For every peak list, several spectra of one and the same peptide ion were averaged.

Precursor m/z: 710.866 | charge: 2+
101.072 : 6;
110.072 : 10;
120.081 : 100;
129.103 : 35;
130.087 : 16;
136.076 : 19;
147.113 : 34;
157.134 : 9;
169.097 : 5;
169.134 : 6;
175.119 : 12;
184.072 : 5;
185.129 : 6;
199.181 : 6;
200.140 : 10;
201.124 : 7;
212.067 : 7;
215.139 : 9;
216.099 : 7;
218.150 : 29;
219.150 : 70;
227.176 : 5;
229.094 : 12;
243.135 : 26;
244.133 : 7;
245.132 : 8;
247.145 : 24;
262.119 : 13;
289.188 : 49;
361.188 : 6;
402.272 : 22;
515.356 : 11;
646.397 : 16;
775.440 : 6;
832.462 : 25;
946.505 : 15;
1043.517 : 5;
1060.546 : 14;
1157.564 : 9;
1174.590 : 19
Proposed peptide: VFNNNGEMLIAAK
Assignment confidence: 0.99
PTMs: none; Formula: C62H101N17O19S; Monoisotopic mass: 1419.7180 Da; Matched intensity: 83%; Bond coverage: 11 of 12; Protein: Probable dimethyl sulfoxide reductase chain YnfF (ynfF, P77783); Residues: 735-747; Stretches of unproven order: V1-F2
Ions assigned: {"Imm-F": 120.081, "a2": 219.150, "y3": 289.188, "y1-H2O": 129.103, "y1": 147.113, "y2": 218.150, "y8": 832.462, "b2": 247.145, "y4": 402.272, "y11": 1174.590, "y1-NH3": 130.087, "y6": 646.397, "y9": 946.505, "y10": 1060.546, "FN internal": 262.119, "NN internal": 229.094, "y5": 515.356, "y2-H2O": 200.140, "y11-NH3": 1157.564, "IA-CO internal": 157.134, "ML internal": 245.132, "y2-NH3": 201.124, "b3": 361.188, "LI-CO internal": 199.181, "IA internal": 185.129, "y7": 775.440, "LI internal": 227.176, "y10-NH3": 1043.517}

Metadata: Sample: Escherichia coli. Peptide fragmentation: HCD.